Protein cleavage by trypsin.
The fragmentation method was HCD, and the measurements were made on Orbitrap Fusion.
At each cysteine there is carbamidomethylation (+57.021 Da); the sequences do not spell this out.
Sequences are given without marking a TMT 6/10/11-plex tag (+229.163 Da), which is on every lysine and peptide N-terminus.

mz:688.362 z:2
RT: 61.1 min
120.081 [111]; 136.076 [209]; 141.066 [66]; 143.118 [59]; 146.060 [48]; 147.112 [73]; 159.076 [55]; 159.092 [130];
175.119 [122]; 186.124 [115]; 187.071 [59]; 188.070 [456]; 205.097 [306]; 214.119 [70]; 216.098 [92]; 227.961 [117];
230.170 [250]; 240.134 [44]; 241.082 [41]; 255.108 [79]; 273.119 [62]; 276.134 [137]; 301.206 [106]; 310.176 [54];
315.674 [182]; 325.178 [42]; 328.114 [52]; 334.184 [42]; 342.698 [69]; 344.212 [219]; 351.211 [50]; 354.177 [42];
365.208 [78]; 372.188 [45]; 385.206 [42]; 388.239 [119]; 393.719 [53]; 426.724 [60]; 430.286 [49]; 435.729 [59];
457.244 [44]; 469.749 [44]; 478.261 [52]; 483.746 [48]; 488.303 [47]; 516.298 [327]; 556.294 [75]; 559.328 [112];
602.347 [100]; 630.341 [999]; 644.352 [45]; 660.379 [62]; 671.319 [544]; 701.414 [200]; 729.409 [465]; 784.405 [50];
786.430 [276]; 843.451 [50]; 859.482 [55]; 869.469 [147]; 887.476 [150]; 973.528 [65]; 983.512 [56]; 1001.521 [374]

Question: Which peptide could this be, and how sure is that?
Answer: ASQNVGTNVAW
Confidence in the match: 0.99

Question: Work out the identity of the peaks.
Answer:
y1+: 205.097
y2+: 276.134
b1+: 301.206
b2+: 388.239
b3+: 516.298
b4+: 630.341
b5+: 729.409
b6+: 786.430
b7+: 887.476
b8+: 1001.521
b7-H2O+: 869.469
b8-H2O+: 983.512
a3+: 488.303
a4+: 602.347
a5+: 701.414
a7+: 859.482
a8+: 973.528
int GT-H2O: 141.066
int GT: 159.076
int NV-CO: 186.124
int NV: 214.119
int SQ: 216.098
int GTN-H2O: 255.108
int GTN: 273.119
int NVGT: 372.188
immonium W: 159.092
whole tag: 230.170